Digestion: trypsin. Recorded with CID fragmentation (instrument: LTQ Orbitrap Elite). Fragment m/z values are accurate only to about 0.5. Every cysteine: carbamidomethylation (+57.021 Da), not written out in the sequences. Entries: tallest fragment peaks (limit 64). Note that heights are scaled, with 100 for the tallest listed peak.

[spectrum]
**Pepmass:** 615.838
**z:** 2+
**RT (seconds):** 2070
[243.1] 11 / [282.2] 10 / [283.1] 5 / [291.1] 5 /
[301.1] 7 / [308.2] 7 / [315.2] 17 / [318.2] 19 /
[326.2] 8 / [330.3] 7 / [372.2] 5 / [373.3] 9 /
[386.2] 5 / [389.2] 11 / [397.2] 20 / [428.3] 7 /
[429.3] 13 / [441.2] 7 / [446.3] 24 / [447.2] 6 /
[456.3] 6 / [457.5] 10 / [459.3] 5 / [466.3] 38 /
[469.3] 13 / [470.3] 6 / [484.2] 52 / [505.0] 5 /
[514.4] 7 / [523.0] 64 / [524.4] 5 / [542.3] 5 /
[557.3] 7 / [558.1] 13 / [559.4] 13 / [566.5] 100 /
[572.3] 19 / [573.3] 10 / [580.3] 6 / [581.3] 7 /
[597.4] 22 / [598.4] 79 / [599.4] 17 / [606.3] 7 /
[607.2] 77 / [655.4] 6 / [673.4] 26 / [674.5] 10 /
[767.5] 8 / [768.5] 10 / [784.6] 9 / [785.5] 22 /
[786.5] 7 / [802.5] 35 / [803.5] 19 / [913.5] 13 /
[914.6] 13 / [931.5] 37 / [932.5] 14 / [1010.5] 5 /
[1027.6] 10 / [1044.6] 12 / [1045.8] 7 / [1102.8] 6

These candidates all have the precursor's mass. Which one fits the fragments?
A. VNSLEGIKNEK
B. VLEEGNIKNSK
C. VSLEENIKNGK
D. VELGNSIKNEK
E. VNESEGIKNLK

(C)

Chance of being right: 99%
Assigned peaks:
mz,ion
282.2,b3-H2O
301.1,y3-NH3
318.2,y3
428.3,y4-H2O
429.3,b4
446.3,y4
447.2,y4 isotope
457.5,b8++ or y8-H2O++
466.3,y8++
523.0,y9++
542.3,y5-NH3
559.4,y5
566.5,y10++
607.2,p-H2O++
655.4,b6-NH3
673.4,y6
674.5,y6 isotope
767.5,b7-H2O
784.6,y7-H2O
785.5,b7 or y7-NH3
802.5,y7
803.5,y7 isotope
913.5,b8 or y8-H2O
931.5,y8
932.5,y8 isotope
1010.5,b9-NH3
1027.6,b9
1044.6,y9
1045.8,y9 isotope